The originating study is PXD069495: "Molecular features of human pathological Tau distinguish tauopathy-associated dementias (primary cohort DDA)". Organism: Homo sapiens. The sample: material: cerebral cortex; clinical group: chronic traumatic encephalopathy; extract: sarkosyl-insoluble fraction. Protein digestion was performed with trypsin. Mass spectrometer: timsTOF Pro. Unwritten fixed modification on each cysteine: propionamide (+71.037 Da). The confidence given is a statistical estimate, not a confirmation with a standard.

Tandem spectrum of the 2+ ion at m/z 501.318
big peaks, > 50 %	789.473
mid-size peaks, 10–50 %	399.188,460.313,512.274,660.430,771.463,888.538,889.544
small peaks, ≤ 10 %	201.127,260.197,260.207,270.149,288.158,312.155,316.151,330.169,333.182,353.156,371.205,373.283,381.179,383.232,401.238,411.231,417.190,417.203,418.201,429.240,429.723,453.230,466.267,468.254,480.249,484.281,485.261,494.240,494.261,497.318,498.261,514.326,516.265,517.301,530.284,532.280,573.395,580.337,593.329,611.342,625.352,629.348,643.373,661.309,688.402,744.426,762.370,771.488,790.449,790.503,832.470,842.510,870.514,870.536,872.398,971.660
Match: IVESLSLLK
Certainty: 99%
Formula: C46H84N10O14
Calculated monoisotopic mass: 1000.6168 Da
Intensity explained: 56%
Cleavages seen: 7 of 8
Protein match: Dynamin-like GTPase OPA1, mitochondrial (OPA1, O60313)
Protein positions: 172-180
Order not shown by the fragments: L8-K9
Labelled peaks: 260.197 = y2, 373.283 = y3, 460.313 = y4, 573.395 = y5, 660.430 = y6, 789.473 = y7, 888.538 = y8, 429.240 = b4, 629.348 = b6, 771.463 = y7-H2O, 870.536 = y8-H2O, 411.231 = b4-H2O, 611.342 = b6-H2O, 401.238 = a4, 288.158 = internal SLS, 312.155 = internal ESL-H2O, 316.151 = internal VES, 330.169 = internal ESL